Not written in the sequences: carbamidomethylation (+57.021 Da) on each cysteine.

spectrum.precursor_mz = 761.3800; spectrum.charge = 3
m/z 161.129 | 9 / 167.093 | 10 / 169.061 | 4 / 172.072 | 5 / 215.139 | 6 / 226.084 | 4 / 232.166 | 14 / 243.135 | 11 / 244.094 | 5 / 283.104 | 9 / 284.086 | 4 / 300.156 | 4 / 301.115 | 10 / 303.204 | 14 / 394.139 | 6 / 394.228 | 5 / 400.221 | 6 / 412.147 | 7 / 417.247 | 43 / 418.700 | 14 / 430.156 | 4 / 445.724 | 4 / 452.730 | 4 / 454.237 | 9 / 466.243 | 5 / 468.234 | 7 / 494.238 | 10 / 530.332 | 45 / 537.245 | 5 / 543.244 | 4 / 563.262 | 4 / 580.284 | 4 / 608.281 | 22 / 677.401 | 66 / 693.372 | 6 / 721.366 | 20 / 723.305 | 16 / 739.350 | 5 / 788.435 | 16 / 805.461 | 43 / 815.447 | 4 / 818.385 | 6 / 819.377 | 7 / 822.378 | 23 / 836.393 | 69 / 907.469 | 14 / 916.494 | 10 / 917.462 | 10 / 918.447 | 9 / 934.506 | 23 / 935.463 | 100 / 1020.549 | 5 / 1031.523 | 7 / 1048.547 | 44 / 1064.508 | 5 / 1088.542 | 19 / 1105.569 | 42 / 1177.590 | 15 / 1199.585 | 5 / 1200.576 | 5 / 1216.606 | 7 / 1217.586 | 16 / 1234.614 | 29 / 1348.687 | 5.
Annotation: no assignments
Candidate: unassigned
Measured neutral mass: 2281.118 Da

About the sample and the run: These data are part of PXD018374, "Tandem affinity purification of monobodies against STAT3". Organism: Homo sapiens. TAP elution with HCl, SDS-PAGE, 4 gel slices per lane, in-gel trypsin digestion, StageTip desalting, Dionex nanoUPLC C18 coupled to Q Exactive, data-dependent HCD acquisition. Instrument | Q Exactive.